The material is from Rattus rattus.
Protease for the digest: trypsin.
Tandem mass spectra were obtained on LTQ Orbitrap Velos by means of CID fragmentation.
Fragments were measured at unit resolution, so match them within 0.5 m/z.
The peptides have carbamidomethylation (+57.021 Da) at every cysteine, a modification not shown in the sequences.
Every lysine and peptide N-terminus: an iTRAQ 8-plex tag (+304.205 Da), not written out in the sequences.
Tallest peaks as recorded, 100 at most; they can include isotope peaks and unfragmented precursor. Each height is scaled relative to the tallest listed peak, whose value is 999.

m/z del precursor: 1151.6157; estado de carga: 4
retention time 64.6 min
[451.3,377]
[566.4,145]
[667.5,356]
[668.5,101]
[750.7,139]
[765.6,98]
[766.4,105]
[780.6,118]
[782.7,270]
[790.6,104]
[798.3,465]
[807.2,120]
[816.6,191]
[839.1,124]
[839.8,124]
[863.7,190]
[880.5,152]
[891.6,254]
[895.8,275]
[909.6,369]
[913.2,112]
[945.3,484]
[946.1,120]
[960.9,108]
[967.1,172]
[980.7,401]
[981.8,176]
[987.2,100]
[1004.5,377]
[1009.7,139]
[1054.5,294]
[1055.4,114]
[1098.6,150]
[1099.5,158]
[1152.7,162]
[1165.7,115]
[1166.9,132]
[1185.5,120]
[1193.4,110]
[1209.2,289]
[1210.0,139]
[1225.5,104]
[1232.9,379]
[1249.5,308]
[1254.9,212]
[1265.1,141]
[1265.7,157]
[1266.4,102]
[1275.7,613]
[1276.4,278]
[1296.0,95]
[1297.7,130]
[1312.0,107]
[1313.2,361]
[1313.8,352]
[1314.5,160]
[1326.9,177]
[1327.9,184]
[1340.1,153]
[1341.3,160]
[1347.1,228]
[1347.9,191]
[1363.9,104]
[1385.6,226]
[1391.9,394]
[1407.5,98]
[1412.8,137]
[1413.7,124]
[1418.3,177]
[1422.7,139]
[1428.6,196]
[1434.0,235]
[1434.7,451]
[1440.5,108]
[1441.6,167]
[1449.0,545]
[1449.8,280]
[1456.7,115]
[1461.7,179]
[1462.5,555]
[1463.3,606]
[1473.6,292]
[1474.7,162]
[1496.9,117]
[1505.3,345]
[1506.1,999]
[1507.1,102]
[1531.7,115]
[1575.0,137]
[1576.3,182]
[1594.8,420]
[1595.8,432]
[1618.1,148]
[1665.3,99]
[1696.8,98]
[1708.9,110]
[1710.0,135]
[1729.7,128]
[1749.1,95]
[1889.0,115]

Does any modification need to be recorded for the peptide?
Yes, it is modified: oxidation on M1 and oxidation on M25.

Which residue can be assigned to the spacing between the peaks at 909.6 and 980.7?
The gap is 71.1, which matches alanine (A), residue mass 71.0.

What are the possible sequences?
M(+15.99)LAEDELRDAVLLVFANKQDLPNAM(+15.99)NAAEITDK [0.99]

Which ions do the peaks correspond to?
451.3 [y1], 566.4 [y2], 667.5 [y3], 668.5 [y3 M+1], 765.6 [b4], 780.6 [y4], 782.7 [b11++], 839.1 [b12++], 880.5 [b5], 891.6 [y5-H2O], 895.8 [b13++], 909.6 [y5], 945.3 [b14++], 980.7 [y6], 981.8 [y6 M+1], 1009.7 [b6 or b15-H2O++], 1054.5 [b16++], 1165.7 [y8], 1249.5 [y17++], 1275.7 [b29+++ or y18-H2O++], 1313.2 [b30+++], 1347.1 [y31+++ or b31+++], 1449.0 [b20++], 1505.3 [b21++], 1594.8 [y12], 1595.8 [y12 M+1], 1889.0 [b14]